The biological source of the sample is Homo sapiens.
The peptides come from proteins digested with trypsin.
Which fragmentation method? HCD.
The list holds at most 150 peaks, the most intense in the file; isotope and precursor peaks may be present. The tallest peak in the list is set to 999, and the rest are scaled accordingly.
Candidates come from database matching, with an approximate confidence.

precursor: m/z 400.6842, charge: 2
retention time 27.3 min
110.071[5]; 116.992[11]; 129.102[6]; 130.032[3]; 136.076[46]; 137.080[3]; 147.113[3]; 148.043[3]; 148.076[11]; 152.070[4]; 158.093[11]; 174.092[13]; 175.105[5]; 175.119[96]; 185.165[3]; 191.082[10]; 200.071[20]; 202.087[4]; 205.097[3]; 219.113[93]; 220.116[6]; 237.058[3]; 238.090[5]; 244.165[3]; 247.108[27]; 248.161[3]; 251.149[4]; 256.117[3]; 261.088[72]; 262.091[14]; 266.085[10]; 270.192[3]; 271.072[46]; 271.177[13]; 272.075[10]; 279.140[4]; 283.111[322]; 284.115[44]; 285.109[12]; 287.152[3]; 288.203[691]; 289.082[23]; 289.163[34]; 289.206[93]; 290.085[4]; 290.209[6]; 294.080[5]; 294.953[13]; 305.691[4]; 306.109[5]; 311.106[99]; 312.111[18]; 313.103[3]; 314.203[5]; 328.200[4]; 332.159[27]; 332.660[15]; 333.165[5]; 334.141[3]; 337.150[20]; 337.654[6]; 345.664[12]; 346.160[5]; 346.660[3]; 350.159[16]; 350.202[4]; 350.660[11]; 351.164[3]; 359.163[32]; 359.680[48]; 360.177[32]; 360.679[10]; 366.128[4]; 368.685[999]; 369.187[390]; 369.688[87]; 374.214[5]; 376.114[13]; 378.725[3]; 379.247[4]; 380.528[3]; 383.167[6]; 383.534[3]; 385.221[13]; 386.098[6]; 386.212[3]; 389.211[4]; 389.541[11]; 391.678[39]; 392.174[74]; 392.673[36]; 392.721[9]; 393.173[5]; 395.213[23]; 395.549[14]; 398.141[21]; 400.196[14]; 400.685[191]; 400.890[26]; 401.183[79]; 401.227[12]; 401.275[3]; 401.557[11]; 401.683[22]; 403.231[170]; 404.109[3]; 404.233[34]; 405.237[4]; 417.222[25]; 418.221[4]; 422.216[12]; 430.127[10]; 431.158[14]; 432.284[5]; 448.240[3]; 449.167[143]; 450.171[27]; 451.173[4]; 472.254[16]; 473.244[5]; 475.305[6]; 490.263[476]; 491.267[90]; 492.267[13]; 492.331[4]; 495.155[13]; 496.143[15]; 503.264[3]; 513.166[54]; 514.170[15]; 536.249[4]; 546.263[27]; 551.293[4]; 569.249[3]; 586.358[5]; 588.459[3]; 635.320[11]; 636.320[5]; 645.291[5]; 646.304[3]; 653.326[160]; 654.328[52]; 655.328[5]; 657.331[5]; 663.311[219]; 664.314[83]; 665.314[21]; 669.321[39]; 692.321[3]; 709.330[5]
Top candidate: M[Oxidation]YSDLR
Probability: 99%
Modified residues: oxidation on M1
Calculated mass: 799.3534 Da
Explained intensity: 76%
Backbone bonds with an ion: 5 of 5
Source protein: DNA replication licensing factor MCM2 (MCM2, P49736)
Protein positions: 746-751
Order not fixed by the main ion series: none
Interpreted peaks: 136.076 Imm-Y | 137.080 Imm-Y iso1 | 158.093 y1-NH3 | 175.119 y1 | 247.108 b2-CH4SO | 270.192 y2-H2O | 271.177 y2-NH3 | 283.111 a2 | 284.115 a2 iso1 | 288.203 y2 | 289.206 y2 iso1 | 290.209 y2 iso2 | 311.106 b2 | 312.111 b2 iso1 | 334.141 b3-CH4SO | 366.128 int. YSD | 368.685 p-CH4SO 2+ | 369.187 p-CH4SO 2+ iso1 | 369.688 p-CH4SO 2+ iso2 | 385.221 y3-H2O | 391.678 p-H2O 2+ | 392.174 p-NH3 2+ | 392.673 p-NH3 2+ iso1 | 393.173 p-NH3 2+ iso2 | 398.141 b3 | 400.685 p 2+ | 401.183 p 2+ iso1 | 403.231 y3 | 404.233 y3 iso1 | 405.237 y3 iso2 | 449.167 b4-CH4SO | 450.171 b4-CH4SO iso1 | 451.173 b4-CH4SO iso2 | 472.254 y4-H2O | 490.263 y4 | 491.267 y4 iso1 | 492.267 y4 iso2 | 495.155 b4-H2O | 513.166 b4 | 514.170 b4 iso1 | 635.320 y5-H2O | 636.320 y5-H2O iso1 | 653.326 y5 | 654.328 y5 iso1 | 655.328 y5 iso2
Looks chimeric with: KLHLYEQGGR, 3+, precursor 400.89. Ions: 289.163 y3 | 379.247 b3 | 417.222 y4 | 492.331 b4 | 546.263 y5 | 709.330 y6